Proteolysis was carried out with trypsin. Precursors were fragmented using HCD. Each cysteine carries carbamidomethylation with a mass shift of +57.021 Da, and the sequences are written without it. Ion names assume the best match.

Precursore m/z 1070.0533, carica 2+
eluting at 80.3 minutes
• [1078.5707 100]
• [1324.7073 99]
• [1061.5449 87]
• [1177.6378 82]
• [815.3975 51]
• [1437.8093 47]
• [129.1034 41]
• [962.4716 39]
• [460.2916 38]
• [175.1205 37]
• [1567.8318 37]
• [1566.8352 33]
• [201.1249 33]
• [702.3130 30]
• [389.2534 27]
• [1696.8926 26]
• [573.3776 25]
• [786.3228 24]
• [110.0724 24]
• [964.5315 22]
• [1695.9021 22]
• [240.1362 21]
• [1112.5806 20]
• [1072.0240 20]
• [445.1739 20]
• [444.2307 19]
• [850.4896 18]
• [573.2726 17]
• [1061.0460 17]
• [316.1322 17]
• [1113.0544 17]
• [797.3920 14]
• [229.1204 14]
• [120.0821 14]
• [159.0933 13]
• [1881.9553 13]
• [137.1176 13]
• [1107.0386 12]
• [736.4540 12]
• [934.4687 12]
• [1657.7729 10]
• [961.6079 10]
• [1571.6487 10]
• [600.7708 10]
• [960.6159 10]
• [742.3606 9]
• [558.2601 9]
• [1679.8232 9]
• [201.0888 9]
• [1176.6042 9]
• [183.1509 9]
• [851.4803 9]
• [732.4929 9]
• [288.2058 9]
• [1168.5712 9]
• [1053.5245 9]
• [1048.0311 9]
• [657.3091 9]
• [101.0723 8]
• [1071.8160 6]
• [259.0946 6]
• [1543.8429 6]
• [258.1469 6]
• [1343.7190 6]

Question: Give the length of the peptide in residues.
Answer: The peptide has 17 residues.

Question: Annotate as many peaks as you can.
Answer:
ion	m/z
y1	175.1205
y2	288.2058
y3	389.2534
y4	460.2916
y5	573.3776
y6	736.4540
y7	850.4896
y8	964.5315
y9	1078.5707
y10	1177.6378
y11	1324.7073
y12	1437.8093
y13	1566.8352
y14	1695.9021
y15	1881.9553
b2	258.1469
b3	444.2307
b4	573.2726
b5	702.3130
b6	815.3975
b7	962.4716
b8	1061.5449
b13	1679.8232
b2-H2O	240.1362
b6-H2O	797.3920
p-H2O++	1061.0460
int(EE)	259.0946
int(EW)	316.1322
int(EWE)	445.1739
int(WEEL)	558.2601
immonium F	120.0821
immonium W	159.0933
y13 isotope	1567.8318
y14 isotope	1696.8926

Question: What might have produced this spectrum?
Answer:
1) KEWEELFVNNNYLATIR: 0.99

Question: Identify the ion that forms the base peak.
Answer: The annotation at m/z 1078.5707 is y9, which stands for the last 9 residues (NNNYLATIR), charge 1+.